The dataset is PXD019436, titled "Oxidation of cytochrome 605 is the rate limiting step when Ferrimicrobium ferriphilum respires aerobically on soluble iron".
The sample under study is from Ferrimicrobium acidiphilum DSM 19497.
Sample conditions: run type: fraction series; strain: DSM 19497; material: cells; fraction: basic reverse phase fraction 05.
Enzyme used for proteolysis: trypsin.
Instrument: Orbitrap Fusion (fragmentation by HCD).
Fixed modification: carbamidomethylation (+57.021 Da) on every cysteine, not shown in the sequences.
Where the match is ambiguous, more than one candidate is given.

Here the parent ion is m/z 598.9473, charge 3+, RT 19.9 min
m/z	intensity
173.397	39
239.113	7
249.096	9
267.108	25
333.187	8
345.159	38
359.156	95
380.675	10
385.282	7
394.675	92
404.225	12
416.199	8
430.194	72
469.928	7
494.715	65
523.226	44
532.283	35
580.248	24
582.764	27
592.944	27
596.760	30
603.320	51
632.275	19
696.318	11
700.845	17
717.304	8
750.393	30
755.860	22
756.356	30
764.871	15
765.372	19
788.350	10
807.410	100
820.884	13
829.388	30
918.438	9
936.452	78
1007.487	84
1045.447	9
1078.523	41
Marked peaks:
333.187,y3 +TGR
404.225,y4 +A
532.283,y5 +Q
603.320,y6 +A
750.393,y7 +F
807.410,y8 +G
936.452,y9 +E
1007.487,y10 +A
1078.523,y11 +A
700.845,y15^2
764.871,y16^2 +Q
829.388,y17^2 +E
267.108,b2 +HE
523.226,b5 +QGA
580.248,b6 +G
717.304,b7 +H
359.156,b7^2
788.350,b8 +A
394.675,b8^2
430.194,b9^2 +A
494.715,b10^2 +E
1045.447,b11 +G
596.760,b12^2 +F
632.275,b13^2 +A
918.438,y9-H2O
755.860,y16-H2O^2
756.356,y16-NH3^2
820.884,y17-NH3^2
249.096,b2-H2O
239.113,a2
592.944,prec-H2O^3
765.372,y16^2 iso1
Best hit: HEQGAGHAAEGFAQATGR (0.90)
Monoisotopic mass: 1793.8194 Da
Error: +0.4 ppm
Explained intensity: 88%
Backbone bonds with an ion: 14 of 17
Neutral mass: 1793.820 Da
Order taken from the database: G4-A5, T16-R18